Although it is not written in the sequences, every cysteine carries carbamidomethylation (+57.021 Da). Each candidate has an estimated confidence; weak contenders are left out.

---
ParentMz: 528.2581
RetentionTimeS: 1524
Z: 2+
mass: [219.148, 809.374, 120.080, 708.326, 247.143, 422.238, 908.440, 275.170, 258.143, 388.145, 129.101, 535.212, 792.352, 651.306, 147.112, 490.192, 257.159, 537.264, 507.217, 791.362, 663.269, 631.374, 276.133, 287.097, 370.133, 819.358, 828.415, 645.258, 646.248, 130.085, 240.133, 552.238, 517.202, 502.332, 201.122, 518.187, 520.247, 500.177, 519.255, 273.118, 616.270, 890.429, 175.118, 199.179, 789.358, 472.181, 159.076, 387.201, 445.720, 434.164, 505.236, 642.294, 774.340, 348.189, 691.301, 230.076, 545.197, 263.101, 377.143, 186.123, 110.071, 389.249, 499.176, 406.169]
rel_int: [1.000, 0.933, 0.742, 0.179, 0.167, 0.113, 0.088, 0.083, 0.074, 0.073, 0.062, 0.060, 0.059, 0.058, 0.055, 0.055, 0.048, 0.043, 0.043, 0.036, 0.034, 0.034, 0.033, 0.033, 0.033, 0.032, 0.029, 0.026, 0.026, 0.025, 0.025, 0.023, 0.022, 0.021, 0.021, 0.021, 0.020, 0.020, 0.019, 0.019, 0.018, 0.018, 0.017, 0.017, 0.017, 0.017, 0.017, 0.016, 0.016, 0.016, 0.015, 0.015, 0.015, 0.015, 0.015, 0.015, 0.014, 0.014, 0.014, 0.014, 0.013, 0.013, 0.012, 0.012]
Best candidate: FVTGNDFQK, 0.99
Elemental formula: C48H70N12O15
Matched intensity: 85%
Cleavages seen: 8 of 8
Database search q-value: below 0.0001
Protein match: beta-N-acetylhexosaminidase (Fjoh_2039, A5FIA4)
Location: 54-62
Species: Flavobacterium johnsoniae
Measured neutral mass: 1054.502 Da
Order not fixed by the main ion series: none
Fragment annotation: immonium F = 120.080 | y1-18 = 129.101 | y1-17 = 130.085 | y1 = 147.112 | int. TG = 159.076 | int. VT = 201.122 | a2 = 219.148 | int. ND = 230.076 | b2 = 247.143 | y2-18 = 257.159 | y2-17 = 258.143 | int. DF = 263.101 | int. TGN = 273.118 | y2 = 275.170 | int. FQ = 276.133 | int. GND = 287.097 | b3 = 348.189 | int. NDF = 377.143 | b4-18 = 387.201 | int. TGND = 388.145 | y3 = 422.238 | int. GNDF = 434.164 | y8-18^2+ = 445.720 | b5 = 519.255 | y4 = 537.264 | b6-18 = 616.270 | y5 = 651.306 | y6-17 = 691.301 | y6 = 708.326 | y7-18 = 791.362 | y7-17 = 792.352 | y7 = 809.374 | y8-18 = 890.429 | y8 = 908.440

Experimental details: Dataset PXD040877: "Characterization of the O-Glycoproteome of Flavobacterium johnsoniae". Sample from Flavobacterium johnsoniae UW101. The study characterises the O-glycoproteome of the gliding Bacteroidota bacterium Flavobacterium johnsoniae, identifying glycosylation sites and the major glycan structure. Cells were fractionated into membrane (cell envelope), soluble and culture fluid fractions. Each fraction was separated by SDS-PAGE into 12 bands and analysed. Peptides were produced with trypsin as the protease. Instrument = Orbitrap Fusion Lumos.